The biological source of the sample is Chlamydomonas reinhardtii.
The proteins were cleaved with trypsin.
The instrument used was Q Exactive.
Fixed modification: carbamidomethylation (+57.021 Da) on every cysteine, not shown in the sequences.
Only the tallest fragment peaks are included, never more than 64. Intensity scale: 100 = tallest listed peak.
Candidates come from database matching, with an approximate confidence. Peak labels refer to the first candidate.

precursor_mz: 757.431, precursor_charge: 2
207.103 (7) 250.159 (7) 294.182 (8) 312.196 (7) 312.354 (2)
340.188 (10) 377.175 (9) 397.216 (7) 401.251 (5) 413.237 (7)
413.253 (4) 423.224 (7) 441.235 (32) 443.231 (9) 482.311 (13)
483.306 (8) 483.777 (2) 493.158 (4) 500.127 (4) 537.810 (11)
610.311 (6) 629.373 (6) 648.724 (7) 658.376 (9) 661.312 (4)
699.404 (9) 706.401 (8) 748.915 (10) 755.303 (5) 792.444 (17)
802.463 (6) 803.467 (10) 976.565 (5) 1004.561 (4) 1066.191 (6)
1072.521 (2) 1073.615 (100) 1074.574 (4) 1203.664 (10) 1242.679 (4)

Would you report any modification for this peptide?
No modification to report.

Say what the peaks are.
1073.615 (y(9)), 441.235 (b(4)), 792.444 (y(6)), 482.311 (y(4)), 748.915 (p-NH3 2+), 340.188 (internal-PLE), 658.376 (y(11) 2+), 294.182 (b(3)-H2O), 312.196 (b(3)), 423.224 (b(4)-H2O), 629.373 (y(5)), 976.565 (y(8)), 1242.679 (b(11))

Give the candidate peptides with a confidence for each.
TPLEPALYFPLPR (confidence 0.99)

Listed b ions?
b3, b4 and b11.

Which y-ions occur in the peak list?
y4, y5, y6, y8, y9 and y11.

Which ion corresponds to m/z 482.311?
Ion: y(4). m/z: 482.311. Corresponds to the last 4 residues (PLPR), charge 1+.